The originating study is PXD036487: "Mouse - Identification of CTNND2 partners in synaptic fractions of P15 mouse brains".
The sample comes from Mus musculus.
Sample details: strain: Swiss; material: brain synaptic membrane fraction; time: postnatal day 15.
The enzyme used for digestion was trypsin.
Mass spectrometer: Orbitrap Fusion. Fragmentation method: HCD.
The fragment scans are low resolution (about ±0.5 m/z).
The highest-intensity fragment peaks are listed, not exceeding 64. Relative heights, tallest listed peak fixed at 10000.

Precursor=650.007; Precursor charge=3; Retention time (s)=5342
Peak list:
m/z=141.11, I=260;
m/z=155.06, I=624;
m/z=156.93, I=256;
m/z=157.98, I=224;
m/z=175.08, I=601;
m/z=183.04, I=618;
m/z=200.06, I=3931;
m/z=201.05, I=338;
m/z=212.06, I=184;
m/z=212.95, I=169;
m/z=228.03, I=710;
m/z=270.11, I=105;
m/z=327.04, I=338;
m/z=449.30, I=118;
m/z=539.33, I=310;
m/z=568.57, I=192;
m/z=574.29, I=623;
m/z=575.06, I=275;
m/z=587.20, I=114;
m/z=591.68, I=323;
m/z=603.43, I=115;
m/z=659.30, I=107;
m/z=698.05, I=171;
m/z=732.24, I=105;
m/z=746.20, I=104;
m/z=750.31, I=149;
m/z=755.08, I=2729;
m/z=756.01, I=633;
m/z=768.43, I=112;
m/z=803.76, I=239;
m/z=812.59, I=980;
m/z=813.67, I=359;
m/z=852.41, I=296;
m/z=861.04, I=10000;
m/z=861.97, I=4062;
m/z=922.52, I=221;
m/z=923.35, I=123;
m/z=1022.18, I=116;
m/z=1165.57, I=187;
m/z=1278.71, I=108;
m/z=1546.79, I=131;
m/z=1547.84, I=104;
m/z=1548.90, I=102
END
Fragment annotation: 175.08: y1; 200.06: a2; 228.03: b2; 574.29: y13³⁺; 755.08: y11²⁺; 812.59: y12²⁺; 861.04: y13²⁺
Sequence: NIPDNVIFREFIWER
ID confidence: 0.99
Other candidates: none
Bond coverage: 4 of 14 | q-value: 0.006 | From protein: Cadherin-7 (Cdh7, Q8BM92)